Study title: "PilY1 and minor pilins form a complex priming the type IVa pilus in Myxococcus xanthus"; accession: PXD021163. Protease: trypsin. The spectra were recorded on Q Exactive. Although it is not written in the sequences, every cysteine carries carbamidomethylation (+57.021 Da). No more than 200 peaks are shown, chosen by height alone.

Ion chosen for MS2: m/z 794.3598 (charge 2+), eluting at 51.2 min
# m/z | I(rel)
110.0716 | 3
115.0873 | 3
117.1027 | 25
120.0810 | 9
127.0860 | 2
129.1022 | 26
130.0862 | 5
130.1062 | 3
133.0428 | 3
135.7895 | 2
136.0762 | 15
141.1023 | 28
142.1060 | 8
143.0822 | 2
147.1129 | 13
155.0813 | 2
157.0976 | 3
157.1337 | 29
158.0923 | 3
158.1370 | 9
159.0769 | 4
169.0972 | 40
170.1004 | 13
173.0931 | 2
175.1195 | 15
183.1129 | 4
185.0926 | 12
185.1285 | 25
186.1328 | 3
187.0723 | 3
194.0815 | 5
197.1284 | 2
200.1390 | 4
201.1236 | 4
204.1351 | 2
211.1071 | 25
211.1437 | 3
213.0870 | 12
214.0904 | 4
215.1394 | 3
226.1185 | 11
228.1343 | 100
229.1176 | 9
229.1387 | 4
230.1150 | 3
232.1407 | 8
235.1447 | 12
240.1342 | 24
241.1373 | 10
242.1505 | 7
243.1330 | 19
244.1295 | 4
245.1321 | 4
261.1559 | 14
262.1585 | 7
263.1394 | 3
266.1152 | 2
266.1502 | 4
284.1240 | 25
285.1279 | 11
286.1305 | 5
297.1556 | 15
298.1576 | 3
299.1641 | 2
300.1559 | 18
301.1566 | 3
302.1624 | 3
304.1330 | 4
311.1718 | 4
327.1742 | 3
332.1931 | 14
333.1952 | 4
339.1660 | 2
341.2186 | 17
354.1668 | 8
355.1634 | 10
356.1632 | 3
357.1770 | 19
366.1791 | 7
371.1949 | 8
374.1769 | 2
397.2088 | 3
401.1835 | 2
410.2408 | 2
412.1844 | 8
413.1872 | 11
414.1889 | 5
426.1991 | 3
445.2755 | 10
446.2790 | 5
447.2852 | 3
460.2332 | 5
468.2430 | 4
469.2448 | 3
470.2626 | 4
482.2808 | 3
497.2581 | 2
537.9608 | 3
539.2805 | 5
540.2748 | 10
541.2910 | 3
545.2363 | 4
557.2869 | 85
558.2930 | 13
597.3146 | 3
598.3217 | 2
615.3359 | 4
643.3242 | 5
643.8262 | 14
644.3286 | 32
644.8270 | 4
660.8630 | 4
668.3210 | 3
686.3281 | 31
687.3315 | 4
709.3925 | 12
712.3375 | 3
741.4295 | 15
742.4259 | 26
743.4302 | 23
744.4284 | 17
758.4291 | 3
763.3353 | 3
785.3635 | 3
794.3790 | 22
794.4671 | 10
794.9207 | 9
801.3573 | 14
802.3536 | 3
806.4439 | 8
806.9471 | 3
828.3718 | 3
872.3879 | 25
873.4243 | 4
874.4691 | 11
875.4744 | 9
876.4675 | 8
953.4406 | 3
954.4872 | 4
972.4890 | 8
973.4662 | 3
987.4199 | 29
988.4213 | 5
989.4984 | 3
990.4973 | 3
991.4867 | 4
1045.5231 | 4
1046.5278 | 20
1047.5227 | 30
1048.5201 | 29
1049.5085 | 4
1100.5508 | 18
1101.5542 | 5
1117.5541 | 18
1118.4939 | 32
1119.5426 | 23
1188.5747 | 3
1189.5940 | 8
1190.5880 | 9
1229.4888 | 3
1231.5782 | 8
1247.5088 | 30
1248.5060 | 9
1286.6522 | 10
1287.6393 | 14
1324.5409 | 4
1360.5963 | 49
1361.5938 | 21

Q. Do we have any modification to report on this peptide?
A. No modification to report.

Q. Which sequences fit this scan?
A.
1) VQLEMDADEPPMGR	very strong, 99%

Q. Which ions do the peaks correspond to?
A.
| m/z | ion |
|---|---|
| 175.1195 | y(1) |
| 232.1407 | y(2) |
| 460.2332 | y(4) |
| 557.2869 | y(5) |
| 686.3281 | y(6) |
| 801.3573 | y(7) |
| 401.1835 | y(7)(2+) |
| 872.3879 | y(8) |
| 987.4199 | y(9) |
| 1247.5088 | y(11) |
| 1360.5963 | y(12) |
| 228.1343 | b(2) |
| 341.2186 | b(3) |
| 470.2626 | b(4) |
| 158.0923 | y(1)-NH3 |
| 668.3210 | y(6)-H2O |
| 1229.4888 | y(11)-H2O |
| 211.1071 | b(2)-NH3 |
| 200.1390 | a(2) |
| 785.3635 | p-H2O(2+) |
| 356.1632 | int. LEM-H2O |
| 371.1949 | int. QLE |
| 374.1769 | int. LEM |
| 229.1387 | b(2) iso1 |
| 558.2930 | y(5) iso1 |
| 687.3315 | y(6) iso1 |
| 802.3536 | y(7) iso1 |
| 988.4213 | y(9) iso1 |
| 1248.5060 | y(11) iso1 |
| 1361.5938 | y(12) iso1 |

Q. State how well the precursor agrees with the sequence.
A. Calculated m/z 794.3607 implies an error of -1.2 ppm.

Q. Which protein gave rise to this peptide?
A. Uncharacterized protein (MXAN_3849, Q1D5P2), residues 84 to 97.

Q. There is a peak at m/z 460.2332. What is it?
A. m/z 460.2332 is y(4): the last 4 residues (PMGR), charge 1+.